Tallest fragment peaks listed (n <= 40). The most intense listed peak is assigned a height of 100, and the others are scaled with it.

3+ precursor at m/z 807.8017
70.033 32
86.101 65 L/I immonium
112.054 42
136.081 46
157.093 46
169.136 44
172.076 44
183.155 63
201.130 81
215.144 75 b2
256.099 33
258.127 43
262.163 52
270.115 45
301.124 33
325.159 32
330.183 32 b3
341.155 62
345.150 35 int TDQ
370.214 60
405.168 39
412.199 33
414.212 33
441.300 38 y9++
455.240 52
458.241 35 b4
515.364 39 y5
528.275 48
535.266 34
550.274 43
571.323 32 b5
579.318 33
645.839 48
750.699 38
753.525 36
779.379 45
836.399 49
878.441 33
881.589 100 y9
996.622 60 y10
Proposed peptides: {"LTDQIAQAIQETLDPLGVGVVIK": 0.90}
Chemical formula: C108H185N27O35 | Precursor error: +12.6 ppm | Cleavages seen: 7 of 22 | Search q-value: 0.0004 | Measured neutral mass: 2420.383 Da

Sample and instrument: Recorded for this sample: organism: Leptospira biflexa; strain: serovar Patoc strain Patoc 1 (Paris); fraction: gel section 9. Protein cleavage by trypsin. The measurements were made on Q Exactive.